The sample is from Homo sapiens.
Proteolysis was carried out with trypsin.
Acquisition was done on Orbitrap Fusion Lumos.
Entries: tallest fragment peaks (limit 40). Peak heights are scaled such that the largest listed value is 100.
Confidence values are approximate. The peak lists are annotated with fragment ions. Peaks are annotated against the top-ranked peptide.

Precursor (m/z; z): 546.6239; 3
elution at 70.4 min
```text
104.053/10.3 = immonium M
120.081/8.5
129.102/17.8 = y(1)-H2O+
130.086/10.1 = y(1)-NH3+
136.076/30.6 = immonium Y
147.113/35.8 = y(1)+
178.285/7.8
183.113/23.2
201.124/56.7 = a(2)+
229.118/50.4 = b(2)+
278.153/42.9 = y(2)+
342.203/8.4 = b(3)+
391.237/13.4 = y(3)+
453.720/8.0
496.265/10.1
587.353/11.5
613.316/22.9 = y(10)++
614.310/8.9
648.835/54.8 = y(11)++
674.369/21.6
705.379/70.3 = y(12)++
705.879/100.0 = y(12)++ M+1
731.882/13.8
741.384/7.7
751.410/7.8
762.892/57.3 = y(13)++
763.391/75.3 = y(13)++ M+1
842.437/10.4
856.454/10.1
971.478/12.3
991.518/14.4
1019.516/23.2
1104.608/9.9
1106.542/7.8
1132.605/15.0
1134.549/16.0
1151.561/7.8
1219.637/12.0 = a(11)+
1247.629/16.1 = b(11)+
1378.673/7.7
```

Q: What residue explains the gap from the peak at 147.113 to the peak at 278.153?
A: Difference 131.040, in line with methionine (M) (residue mass 131.040).

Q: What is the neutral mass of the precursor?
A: 1636.850 Da, the result of (m/z minus 1.00728) times 3.

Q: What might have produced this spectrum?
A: LDLAGRELTDYLMK, probability 0.99

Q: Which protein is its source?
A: Putative beta-actin-like protein 3 (POTEKP, Q9BYX7), residues 178 to 191; number of other genes with the same peptide: 2.

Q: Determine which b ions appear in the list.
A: b2, b3 and b11.